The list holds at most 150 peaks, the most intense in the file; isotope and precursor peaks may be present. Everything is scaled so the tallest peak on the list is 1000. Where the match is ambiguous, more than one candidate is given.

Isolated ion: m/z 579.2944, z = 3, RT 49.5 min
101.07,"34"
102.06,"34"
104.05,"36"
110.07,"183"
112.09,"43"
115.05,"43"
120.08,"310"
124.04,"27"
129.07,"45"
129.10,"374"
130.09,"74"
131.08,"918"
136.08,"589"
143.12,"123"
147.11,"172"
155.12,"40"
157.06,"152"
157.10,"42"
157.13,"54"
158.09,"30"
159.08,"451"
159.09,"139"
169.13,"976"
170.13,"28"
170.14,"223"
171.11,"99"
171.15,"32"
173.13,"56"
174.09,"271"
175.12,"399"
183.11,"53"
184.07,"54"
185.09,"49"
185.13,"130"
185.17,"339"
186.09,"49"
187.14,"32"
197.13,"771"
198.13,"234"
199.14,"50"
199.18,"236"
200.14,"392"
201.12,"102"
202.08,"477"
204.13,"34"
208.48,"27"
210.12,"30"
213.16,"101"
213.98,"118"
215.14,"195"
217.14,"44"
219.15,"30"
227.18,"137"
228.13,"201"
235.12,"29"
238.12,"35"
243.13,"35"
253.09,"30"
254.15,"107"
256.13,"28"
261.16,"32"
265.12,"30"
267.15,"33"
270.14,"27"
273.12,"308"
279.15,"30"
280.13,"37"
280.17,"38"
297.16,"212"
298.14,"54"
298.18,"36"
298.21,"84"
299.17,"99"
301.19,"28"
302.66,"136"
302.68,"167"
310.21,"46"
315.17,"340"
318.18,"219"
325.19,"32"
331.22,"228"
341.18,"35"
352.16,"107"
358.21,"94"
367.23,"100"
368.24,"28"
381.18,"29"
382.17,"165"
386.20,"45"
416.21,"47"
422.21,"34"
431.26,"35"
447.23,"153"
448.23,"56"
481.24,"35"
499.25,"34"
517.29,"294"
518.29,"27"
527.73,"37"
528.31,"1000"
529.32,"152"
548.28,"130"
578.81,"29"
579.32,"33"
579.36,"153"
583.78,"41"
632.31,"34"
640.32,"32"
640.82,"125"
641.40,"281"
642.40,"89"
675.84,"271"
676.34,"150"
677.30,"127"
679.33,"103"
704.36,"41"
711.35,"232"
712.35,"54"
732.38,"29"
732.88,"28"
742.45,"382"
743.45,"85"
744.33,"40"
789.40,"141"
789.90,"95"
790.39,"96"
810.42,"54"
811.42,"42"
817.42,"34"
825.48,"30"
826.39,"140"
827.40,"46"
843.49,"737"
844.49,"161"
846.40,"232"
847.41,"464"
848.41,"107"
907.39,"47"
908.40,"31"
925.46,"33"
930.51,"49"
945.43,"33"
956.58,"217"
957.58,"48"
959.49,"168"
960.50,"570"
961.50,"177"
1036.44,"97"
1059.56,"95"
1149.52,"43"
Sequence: SANIALIEYEDGERR - confident
Modifications: none | Elemental formula: C73H118N22O27 | Precursor mass error: +4.4 ppm | Backbone bonds with an ion: 9 of 14 | Measured neutral mass: 1734.861 Da | Residues the ladder does not order: S1-A2, I7-E10, G12-E13
Peak labels: 102.06 imm(E); 112.09 imm(R-NH3); 131.08 a_2; 136.08 imm(Y); 158.09 y_1-NH3; 159.08 b_2; 175.12 y_1; 273.12 b_3; 298.21 internal IAL; 299.17 internal ANI; 331.22 y_2; 358.21 a_4; 386.20 b_4; 517.29 y_4; 518.29 y_4 M+1; 583.78 y_9++; 632.31 y_5; 640.32 y_10++; 675.84 y_11++; 676.34 y_11++ M+1; 732.38 y_12++; 732.88 y_12++ M+1; 744.33 y_6-NH3; 789.40 y_13++; 789.90 y_13++ M+1; 907.39 y_7-NH3; 908.40 y_7-NH3 M+1; 1036.44 y_8-NH3; 1149.52 y_9-NH3

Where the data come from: Recorded for this sample: organism: mouse gut metagenome; material: faeces. Digestion enzyme: trypsin. Fragmentation: HCD; instrument: Q Exactive HF.